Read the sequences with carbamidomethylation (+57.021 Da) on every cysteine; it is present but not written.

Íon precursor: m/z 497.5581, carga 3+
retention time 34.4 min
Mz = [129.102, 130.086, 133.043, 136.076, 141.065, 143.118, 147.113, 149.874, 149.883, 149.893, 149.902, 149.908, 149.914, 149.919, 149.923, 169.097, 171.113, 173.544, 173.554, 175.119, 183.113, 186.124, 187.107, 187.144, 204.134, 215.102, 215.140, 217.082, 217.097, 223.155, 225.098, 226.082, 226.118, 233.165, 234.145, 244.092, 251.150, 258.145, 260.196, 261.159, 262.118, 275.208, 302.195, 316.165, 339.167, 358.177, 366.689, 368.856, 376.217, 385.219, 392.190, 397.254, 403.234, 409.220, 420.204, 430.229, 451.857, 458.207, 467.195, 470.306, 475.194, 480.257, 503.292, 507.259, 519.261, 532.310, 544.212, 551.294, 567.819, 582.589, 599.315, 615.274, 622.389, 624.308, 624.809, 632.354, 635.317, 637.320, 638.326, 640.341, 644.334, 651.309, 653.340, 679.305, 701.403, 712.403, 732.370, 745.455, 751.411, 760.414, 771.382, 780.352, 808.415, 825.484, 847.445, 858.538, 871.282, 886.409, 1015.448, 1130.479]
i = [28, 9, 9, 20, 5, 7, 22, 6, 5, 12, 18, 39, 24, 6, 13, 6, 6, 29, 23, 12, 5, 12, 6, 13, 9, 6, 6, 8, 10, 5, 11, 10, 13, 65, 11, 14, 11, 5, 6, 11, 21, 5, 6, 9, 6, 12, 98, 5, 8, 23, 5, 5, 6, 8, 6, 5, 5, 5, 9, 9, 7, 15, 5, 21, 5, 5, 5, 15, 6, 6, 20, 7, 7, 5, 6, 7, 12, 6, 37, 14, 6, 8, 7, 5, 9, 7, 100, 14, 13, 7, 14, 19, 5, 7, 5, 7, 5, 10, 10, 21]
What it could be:
1. FNVDEDMNEHIK	0.90
Mods: none | Formula: C63H95N17O23S | Monoisotopic mass: 1489.6507 Da | Bond coverage: 9 of 11 | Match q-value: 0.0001 | Protein match: S-adenosylmethionine-dependent nucleotide dehydratase RSAD2 (Rsad2, Q8CBB9) | Protein's organism: Mus musculus | Neutral mass: 1489.652 Da | Residues the ladder does not order: F1-N2, N8-E9
Assigned peaks:
* 129.102 = y1-H2O
* 130.086 = y1-NH3
* 147.113 = y1
* 260.196 = y2
* 262.118 = b2
* 397.254 = y3
* 458.207 = b4-H2O
* 615.274 = y10(2+)
* 640.341 = y5
* 771.382 = y6
* 886.409 = y7
* 1015.448 = y8
* 1130.479 = y9
Another precursor seems to contribute: FIPQMTAGK, charge 2, m/z 496.77; its peaks: y2 204.134, b2 261.159, y4 376.217, y5 507.259, y6 635.317, y7 732.370

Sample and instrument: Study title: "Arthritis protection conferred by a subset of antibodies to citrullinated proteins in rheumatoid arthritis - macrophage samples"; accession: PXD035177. Material from Mus musculus was analysed. Conditions of this sample: material: macrophage protein extract; treatment: LPS stimulation overnight; dose: 500 ng/ml LPS; extract: immunoprecipitation with biotinylated monoclonal antibody. Proteins were cut into peptides with trypsin. The mass spectrometer used was Orbitrap Fusion Lumos, with HCD as the fragmentation method.